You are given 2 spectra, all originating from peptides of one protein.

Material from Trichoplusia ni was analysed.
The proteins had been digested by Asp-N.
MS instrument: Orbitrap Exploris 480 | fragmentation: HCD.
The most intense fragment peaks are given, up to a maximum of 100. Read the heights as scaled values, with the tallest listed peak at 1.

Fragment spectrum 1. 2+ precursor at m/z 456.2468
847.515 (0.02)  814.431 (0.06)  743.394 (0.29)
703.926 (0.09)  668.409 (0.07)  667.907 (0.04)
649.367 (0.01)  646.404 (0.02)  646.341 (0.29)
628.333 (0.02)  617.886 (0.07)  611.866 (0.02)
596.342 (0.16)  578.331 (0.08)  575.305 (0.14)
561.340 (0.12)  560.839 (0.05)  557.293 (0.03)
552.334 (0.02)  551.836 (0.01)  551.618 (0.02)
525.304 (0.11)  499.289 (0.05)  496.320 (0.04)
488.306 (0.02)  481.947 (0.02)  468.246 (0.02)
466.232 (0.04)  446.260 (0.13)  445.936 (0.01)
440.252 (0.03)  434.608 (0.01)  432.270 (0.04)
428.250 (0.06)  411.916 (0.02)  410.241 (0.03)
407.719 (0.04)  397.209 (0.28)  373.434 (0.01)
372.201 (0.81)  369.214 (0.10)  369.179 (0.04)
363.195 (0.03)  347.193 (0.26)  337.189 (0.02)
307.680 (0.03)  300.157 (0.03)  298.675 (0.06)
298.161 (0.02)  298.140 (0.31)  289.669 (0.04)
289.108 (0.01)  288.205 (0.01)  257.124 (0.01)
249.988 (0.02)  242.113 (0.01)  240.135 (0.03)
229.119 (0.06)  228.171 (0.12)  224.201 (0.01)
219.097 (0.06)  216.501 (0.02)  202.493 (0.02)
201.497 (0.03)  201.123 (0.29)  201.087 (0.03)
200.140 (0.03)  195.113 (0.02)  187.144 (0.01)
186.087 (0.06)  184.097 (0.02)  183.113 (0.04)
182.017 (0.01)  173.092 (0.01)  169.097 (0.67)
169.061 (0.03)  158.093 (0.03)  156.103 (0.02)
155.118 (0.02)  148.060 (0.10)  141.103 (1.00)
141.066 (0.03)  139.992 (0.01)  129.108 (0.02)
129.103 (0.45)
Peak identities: y1 +E at 148.06, y2 +A at 219.10, y3 +K at 347.19, y4 +V at 446.26, y5 +E at 575.31, y6 +A at 646.34, y7 +P at 743.39, y7 2+ at 372.20, y8 +A at 814.43, y8 2+ at 407.72, b2 +PA at 169.10, b4 +PA at 337.19, b5 +E at 466.23, y2-H2O at 201.09, y4-H2O at 428.25, y5-H2O at 557.29, y6-H2O at 628.33, y7-H2O 2+ at 363.20, a2 at 141.10, int KA at 200.14, int EV-CO at 201.12, int VK at 228.17, int EV at 229.12, int APA at 240.14, int PAE at 298.14, int AEV at 300.16, int APAE at 369.18, int PAEV at 397.21, int PAEVK at 525.30, int PAEVKA at 596.34
Leading candidate: PAPAEVKAE
Confidence: very strong, 99%

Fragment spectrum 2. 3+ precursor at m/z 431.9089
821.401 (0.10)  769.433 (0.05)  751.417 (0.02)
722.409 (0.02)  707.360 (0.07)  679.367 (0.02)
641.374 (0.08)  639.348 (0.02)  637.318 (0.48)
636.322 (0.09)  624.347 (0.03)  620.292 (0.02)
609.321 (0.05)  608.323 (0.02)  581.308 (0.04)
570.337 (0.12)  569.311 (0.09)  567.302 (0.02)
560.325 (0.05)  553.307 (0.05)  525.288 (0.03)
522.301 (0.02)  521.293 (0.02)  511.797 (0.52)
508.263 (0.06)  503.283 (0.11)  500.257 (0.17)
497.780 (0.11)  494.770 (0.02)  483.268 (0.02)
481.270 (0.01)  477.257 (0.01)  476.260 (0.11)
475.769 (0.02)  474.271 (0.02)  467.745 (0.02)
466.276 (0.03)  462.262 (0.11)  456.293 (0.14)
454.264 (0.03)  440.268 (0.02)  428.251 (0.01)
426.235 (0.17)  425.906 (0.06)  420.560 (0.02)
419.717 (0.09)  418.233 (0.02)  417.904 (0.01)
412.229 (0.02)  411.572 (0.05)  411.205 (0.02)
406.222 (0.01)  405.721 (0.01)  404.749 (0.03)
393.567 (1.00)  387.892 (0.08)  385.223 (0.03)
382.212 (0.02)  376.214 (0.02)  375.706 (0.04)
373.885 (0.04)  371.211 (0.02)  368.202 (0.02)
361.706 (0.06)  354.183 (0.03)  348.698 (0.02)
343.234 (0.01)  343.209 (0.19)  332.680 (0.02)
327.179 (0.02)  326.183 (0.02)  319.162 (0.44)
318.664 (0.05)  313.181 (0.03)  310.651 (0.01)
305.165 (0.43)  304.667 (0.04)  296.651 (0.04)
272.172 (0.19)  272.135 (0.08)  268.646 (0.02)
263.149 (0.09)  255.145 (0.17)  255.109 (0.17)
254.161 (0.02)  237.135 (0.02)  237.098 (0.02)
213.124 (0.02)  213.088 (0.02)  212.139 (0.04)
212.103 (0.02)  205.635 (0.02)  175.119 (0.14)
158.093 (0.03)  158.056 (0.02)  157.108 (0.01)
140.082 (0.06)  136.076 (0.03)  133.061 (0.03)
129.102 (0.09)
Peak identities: y1 +R at 175.12, y2 +P at 272.17, y3 +A at 343.21, y4 +L at 456.29, y5 +N at 570.34, y6 +A at 641.37, y7 +Q at 769.43, y7 2+ at 385.22, y9 2+ +PR at 511.80, y10 3+ +R at 393.57, b2 +DR at 272.14, b4 +PR at 525.29, b4 2+ at 263.15, b5 2+ +Q at 327.18, b7 2+ +AN at 419.72, b8 2+ +L at 476.26, y1-H2O at 157.11, y1-NH3 at 158.09, y2-H2O at 254.16, y2-NH3 at 255.15, y3-NH3 at 326.18, y5-NH3 at 553.31, y6-NH3 at 624.35, y9-NH3 2+ at 503.28, b2-NH3 at 255.11, b4-NH3 at 508.26, b5-NH3 at 636.32, b5-NH3 2+ at 318.66, b6-NH3 at 707.36, b6-NH3 2+ at 354.18, b7-NH3 at 821.40, b7-NH3 2+ at 411.21, b8-NH3 2+ at 467.75, parent-H2O 3+ at 425.91, parent-NH3 3+ at 426.24, int PRQAN at 567.30
Leading candidate: DRPRQANLAPR
Confidence: very strong, 99%

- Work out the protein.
  Protein PRRC2C-like (LOC113493000, A0A7E5VE28).